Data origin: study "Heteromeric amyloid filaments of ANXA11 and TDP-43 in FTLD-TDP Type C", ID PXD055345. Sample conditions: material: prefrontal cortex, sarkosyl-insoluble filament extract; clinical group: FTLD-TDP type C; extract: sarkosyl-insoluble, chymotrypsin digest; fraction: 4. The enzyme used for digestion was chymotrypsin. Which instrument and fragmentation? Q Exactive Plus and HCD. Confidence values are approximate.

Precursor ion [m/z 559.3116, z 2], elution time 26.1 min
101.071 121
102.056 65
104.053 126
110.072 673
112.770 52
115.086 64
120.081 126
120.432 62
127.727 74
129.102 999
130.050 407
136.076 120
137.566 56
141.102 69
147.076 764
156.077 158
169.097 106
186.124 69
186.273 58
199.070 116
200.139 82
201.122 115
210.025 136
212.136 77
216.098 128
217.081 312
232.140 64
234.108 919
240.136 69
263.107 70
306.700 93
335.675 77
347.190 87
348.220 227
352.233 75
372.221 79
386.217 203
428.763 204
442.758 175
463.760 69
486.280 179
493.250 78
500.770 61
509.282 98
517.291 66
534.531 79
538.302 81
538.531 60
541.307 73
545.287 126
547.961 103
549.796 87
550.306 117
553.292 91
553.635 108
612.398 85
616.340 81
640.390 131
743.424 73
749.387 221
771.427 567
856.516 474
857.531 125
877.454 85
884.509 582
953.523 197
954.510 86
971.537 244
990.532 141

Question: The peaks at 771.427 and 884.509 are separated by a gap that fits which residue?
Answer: The gap is 113.082, which matches leucine or isoleucine (L/I), residue mass 113.084.

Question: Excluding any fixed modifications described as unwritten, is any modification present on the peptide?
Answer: None.

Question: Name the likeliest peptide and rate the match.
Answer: KARGNIMLSQ
Match confidence: 99%

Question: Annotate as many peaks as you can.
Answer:
  147.076 y1 +Q
  234.108 y2 +S
  347.190 y3 +L
  200.139 b2 +KA
  640.390 b6
  771.427 b7 +M
  386.217 b7^2
  884.509 b8 +L
  442.758 b8^2
  971.537 b9 +S
  486.280 b9^2
  130.050 y1-NH3
  216.098 y2-H2O
  217.081 y2-NH3
  953.523 b9-H2O
  954.510 b9-NH3
  856.516 a8
  550.306 parent-H2O^2
  201.122 internal LS
  101.071 Imm-Q
  104.053 Imm-M

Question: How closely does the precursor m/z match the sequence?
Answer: The calculated m/z comes out at 559.3110, for an error of +1.1 ppm.

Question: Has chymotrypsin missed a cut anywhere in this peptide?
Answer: No cut occurred after L8, so the count is 1.